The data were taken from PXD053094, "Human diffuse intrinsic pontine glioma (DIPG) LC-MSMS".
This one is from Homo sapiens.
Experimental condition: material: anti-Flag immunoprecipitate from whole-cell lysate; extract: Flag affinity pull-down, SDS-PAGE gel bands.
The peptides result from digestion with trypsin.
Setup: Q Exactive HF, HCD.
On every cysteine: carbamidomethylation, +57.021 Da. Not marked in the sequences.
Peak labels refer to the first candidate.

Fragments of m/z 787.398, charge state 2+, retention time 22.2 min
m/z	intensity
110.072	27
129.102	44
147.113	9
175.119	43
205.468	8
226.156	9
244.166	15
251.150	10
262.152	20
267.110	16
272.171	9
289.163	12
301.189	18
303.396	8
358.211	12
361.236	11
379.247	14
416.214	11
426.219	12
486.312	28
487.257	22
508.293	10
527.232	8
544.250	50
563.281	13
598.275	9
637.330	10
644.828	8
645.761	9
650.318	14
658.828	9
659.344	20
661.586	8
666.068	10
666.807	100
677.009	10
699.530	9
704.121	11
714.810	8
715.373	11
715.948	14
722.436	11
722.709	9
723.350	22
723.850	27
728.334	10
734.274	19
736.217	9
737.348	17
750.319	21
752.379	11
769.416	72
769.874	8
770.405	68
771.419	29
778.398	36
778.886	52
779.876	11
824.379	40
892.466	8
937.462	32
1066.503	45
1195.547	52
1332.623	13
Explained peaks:
175.119  y1
289.163  y2
426.219  y3
563.281  y4
650.318  y5
737.348  y6
824.379  y7
937.462  y8
1066.503  y9
1195.547  y10
598.275  y10(2+)
1332.623  y11
666.807  y11(2+)
723.350  y12(2+)
379.247  b3
508.293  b4
637.330  b5
361.236  b3-H2O
778.398  precursor-H2O(2+)
778.886  precursor-NH3(2+)
251.150  internal-LH
267.110  internal-HE
110.072  imm H
723.850  y12(2+)+i
Best match: KLHEELSSSHHNR
Chance of being right: 99%
Alternative assignments: none
PTMs: none | Elemental formula: C65H104N24O22 | Calculated monoisotopic mass: 1572.7757 Da | Matched intensity: 48% | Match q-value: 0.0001 | Source protein: Corepressor interacting with RBPJ 1 (CIR1, Q86X95) | Position in protein: 317-329 | Protein's organism: Homo sapiens | Neutral mass: 1572.781 Da